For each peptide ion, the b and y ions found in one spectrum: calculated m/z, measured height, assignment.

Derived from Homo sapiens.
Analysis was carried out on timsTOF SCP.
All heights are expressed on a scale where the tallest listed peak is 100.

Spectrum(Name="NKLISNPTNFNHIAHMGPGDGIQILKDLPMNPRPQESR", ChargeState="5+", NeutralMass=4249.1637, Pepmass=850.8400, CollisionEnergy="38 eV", peak_list=[(243.145,31,"b2"),(262.151,62,"y2"),(356.229,40,"b3"),(469.313,27,"b4"),(556.345,41,"b5"),(606.301,15,"y10 2+"),(616.305,41,"y5"),(662.843,35,"y11 2+"),(670.388,35,"b6"),(720.357,77,"y12 2+"),(772.406,29,"y6"),(784.404,48,"y13 2+"),(840.946,74,"y14 2+"),(851.445,100,"b15 2+"),(869.459,31,"y7"),(897.488,24,"y15 2+"),(916.965,34,"b16 2+"),(961.517,7,"y16 2+"),(982.532,24,"b9"),(983.502,6,"y8")])

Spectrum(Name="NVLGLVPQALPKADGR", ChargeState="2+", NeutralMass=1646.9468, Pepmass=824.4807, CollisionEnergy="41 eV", peak_list=[(214.119,40,"b2"),(232.140,50,"y2"),(327.203,61,"b3"),(384.224,100,"b4"),(497.308,47,"b5"),(596.377,58,"b6"),(643.352,23,"y6"),(693.429,26,"b7"),(756.436,44,"y7"),(827.473,17,"y8"),(955.532,20,"y9"),(1052.585,34,"y10"),(1151.653,30,"y11")])

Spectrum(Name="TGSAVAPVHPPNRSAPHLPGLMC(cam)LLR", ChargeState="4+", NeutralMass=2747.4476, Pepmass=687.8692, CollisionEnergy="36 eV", peak_list=[(246.108,100,"b3"),(317.146,60,"b4"),(401.287,42,"y3"),(416.214,25,"b5"),(480.262,72,"y8 2+"),(487.251,32,"b6"),(561.318,45,"y4"),(584.304,44,"b7"),(683.372,80,"b8"),(689.378,43,"y12 2+"),(692.358,52,"y5"),(770.405,28,"b16 2+"),(805.442,19,"y6"),(959.516,29,"y8"),(965.019,42,"y17 2+"),(972.514,36,"b20 2+"),(1216.662,17,"y22 2+")])

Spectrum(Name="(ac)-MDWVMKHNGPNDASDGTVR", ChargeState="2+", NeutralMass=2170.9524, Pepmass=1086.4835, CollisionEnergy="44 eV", peak_list=[(432.257,73,"y4"),(475.165,88,"b3"),(574.233,46,"b4"),(634.315,100,"y6"),(705.273,26,"b5"),(705.353,51,"y7"),(970.427,49,"b7"),(1084.470,12,"b8"),(1088.497,50,"y11")])

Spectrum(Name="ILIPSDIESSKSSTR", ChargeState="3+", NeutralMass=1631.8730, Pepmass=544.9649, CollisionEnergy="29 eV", peak_list=[(227.175,51,"b2"),(333.182,43,"y6 2+"),(340.259,43,"b3"),(450.231,100,"y4"),(497.762,28,"y9 2+"),(555.275,38,"y10 2+"),(578.326,40,"y5"),(598.791,19,"y11 2+"),(639.371,39,"b6"),(647.318,86,"y12 2+"),(665.358,42,"y6"),(752.390,67,"y7"),(994.516,38,"y9"),(1109.543,17,"y10")])

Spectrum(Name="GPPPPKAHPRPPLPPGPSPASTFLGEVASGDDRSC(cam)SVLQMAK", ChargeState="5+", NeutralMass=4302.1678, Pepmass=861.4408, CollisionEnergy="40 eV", peak_list=[(345.204,57,"y6 2+"),(349.190,42,"y3"),(440.245,52,"b9 2+"),(446.240,68,"b5"),(477.249,48,"y4"),(512.252,42,"y9 2+"),(574.335,100,"b6"),(590.333,75,"y5"),(645.372,44,"b7"),(647.816,87,"y11 2+"),(671.891,78,"b13 2+"),(720.417,66,"b14 2+"),(733.840,31,"y13 2+"),(776.433,83,"y7"),(797.454,26,"b16 2+"),(812.875,12,"y15 2+"),(862.409,94,"y16 2+"),(889.497,12,"b18 2+"),(926.930,83,"y17 2+"),(955.441,91,"y18 2+"),(973.542,12,"b20 2+"),(1035.585,29,"b10")])